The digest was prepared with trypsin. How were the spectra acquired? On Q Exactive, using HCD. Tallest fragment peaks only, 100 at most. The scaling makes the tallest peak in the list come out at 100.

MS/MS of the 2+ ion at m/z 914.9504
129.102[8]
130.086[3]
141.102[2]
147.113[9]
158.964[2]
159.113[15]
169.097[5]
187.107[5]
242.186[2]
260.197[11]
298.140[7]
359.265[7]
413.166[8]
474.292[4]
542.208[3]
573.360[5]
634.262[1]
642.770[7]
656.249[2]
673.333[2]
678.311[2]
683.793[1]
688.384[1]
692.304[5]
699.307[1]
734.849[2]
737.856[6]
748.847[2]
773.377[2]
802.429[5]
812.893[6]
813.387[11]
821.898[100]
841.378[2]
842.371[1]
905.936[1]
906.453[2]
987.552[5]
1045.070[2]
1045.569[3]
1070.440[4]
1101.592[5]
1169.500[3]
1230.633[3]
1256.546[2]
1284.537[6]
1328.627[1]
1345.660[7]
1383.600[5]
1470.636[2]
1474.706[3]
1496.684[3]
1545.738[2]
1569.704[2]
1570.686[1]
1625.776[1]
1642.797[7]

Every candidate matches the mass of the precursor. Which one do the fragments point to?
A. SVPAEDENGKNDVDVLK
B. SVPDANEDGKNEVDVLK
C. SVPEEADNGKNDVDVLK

A, SVPAEDENGKNDVDVLK.

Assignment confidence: confident, 99%
Peak identities:
821.898: y15++
159.113: a2
260.197: y2
813.387: y15-NH3++
147.113: y1
129.102: y1-H2O
413.166: internal PAED
298.140: internal PAE
359.265: y3
1345.660: y12
1642.797: y15
812.893: y15-H2O++
737.856: y13++
987.552: y9
573.360: y5
802.429: y7
169.097: b2-H2O
1101.592: y10
187.107: b2
474.292: y4
1230.633: y11
542.208: internal PAEDE
1474.706: y13
130.086: y1-NH3
673.333: y12++
1545.738: y14
656.249: internal PAEDEN
773.377: y14++
1470.636: b14
678.311: b13++
242.186: y2-H2O
1256.546: b12
1569.704: b15
905.936: precursor-H2O++
688.384: y6
1328.627: y12-NH3
1625.776: y15-NH3